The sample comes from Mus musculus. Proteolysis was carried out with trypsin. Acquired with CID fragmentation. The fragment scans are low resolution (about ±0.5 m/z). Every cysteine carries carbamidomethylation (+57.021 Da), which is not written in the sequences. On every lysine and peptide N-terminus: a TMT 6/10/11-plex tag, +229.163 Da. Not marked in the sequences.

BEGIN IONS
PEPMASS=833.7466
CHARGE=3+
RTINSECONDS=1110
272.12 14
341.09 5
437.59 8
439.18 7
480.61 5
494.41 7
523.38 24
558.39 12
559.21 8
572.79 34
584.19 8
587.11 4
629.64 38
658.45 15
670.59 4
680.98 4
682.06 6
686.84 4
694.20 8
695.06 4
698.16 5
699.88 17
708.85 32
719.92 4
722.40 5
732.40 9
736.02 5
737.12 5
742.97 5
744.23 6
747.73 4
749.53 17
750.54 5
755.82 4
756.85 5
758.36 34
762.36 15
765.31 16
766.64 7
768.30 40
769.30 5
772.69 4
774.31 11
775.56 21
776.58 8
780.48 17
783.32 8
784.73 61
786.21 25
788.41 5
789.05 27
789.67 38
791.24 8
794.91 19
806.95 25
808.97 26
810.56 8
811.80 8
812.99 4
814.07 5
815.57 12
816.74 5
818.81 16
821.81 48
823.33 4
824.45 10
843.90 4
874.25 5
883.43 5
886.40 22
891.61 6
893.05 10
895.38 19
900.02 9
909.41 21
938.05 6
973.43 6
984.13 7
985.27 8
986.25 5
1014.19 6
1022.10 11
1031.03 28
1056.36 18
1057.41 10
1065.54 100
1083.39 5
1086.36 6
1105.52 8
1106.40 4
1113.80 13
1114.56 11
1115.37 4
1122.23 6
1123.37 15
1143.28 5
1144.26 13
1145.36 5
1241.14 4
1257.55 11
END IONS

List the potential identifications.
KGTENGVNGTVTSNGADS(ph)PR
Confidence: 0.99

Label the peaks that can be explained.
272.12 is y(2), 439.18 is y(3), 883.43 is y(8), 1083.39 is y(10), 523.38 is b(6)++, 572.79 is b(7)++, 658.45 is b(9)++, 708.85 is b(10)++, 758.36 is b(11)++, 808.97 is b(12)++, 909.41 is b(14)++, 938.05 is b(15)++, 1031.03 is b(17)++, 341.09 is y(3)-H3PO4, 886.40 is y(9)-H3PO4, 1257.55 is y(13)-H3PO4, 699.88 is b(10)-H2O++, 749.53 is b(11)-H2O++, 1022.10 is b(17)-H2O++, 1065.54 is b(18)-H3PO4++, 629.64 is y(13)-H3PO4++ or b(8)++